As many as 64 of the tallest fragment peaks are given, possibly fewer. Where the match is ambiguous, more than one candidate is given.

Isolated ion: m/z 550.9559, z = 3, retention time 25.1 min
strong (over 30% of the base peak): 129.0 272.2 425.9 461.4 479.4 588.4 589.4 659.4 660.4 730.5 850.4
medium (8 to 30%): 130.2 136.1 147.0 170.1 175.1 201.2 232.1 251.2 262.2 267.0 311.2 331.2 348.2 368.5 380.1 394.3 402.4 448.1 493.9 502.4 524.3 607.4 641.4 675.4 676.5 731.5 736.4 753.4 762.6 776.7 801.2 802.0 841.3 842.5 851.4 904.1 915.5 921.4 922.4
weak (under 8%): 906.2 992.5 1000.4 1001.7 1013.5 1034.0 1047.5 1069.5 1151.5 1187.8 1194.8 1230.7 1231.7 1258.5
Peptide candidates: {"IHEVQENAAAGTVVGR": 0.99}
Mods: none; Precursor error: -1.6 ppm; Intensity explained: 53%; Backbone bonds with an ion: 12 of 15; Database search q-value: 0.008; Protein's organism: Mus musculus; Measured neutral mass: 1649.846 Da; Cleavage: one end was not made by the enzyme; Residues whose order the peaks leave open: I1-H2, G11-V13
Assignments: 659.4 = y7 | 588.4 = y6 | 461.4 = b8^2 | 425.9 = b7^2 | 730.5 = y8 | 660.4 = y7 13C | 589.4 = y6 13C | 850.4 = b7 | 479.4 = b4 | 380.1 = b3 | 607.4 = b5 | 175.1 = y1 | 232.1 = y2 | 331.2 = y3 | 251.2 = b2 | 641.4 = y7-H2O | 736.4 = b6 | 731.5 = y8 13C | 851.4 = b7 13C | 915.5 = y10 | 921.4 = b8 | 992.5 = b9

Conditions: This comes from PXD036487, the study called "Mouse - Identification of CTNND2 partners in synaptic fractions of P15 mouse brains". The analysed material came from Mus musculus. Conditions of this sample: strain: Swiss; material: brain synaptic membrane fraction; time: postnatal day 15. The proteins had been digested by trypsin. Spectra from Orbitrap Fusion, fragmentation method HCD. Fragment masses are of low resolution, good to about 0.5 m/z.